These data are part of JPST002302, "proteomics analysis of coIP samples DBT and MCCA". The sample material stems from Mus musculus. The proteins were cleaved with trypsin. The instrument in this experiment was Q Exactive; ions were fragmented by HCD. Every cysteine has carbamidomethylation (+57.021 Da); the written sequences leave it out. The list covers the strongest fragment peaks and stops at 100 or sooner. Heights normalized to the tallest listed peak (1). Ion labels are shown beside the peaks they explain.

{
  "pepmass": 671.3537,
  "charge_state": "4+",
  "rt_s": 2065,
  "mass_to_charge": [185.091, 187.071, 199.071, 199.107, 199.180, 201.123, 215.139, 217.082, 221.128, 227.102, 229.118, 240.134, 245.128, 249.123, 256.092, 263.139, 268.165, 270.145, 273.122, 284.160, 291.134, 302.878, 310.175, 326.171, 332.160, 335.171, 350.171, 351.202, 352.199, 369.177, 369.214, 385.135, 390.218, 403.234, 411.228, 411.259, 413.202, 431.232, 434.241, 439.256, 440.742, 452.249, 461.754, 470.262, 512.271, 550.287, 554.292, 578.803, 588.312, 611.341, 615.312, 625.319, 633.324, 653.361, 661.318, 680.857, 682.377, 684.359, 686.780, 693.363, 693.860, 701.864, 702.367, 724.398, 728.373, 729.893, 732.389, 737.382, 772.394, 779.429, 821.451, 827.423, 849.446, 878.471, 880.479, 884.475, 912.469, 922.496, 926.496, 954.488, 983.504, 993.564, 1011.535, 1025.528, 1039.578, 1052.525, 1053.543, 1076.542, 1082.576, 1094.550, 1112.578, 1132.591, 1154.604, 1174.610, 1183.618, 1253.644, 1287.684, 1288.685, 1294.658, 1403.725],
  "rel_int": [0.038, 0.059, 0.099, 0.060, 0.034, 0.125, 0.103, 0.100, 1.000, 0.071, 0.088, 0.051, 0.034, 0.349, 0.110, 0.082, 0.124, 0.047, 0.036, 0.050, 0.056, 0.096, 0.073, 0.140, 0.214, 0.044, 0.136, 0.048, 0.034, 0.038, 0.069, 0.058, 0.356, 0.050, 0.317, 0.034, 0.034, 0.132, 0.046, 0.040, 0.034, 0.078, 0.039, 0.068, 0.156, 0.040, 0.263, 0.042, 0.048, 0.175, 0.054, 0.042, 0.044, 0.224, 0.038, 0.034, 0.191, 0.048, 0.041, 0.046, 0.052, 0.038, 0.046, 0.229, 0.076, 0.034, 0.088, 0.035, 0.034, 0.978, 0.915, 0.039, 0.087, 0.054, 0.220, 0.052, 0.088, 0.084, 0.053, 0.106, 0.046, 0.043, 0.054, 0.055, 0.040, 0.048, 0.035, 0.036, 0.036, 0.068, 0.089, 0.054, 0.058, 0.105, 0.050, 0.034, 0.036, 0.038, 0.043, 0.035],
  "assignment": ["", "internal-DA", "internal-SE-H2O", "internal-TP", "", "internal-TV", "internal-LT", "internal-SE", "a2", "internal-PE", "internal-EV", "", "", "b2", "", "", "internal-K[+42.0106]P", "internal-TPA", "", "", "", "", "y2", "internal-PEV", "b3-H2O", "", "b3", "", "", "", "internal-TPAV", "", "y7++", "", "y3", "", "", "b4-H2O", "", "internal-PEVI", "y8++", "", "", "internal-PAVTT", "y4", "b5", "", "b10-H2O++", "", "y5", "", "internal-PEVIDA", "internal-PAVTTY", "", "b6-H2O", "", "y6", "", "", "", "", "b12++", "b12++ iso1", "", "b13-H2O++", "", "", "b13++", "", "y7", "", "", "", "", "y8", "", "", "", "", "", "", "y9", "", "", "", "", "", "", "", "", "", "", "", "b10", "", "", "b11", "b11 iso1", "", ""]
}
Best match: TFTVTEK[+42.0106]PEVIDASELTPAVTTYK [85%]
Calculated mass: 2681.3687 Da
Mass error: +6.3 ppm
Explained intensity: 58%
Bond coverage: 15 of 23
Protein's organism: Streptococcus sp.
Observed mass: 2681.386 Da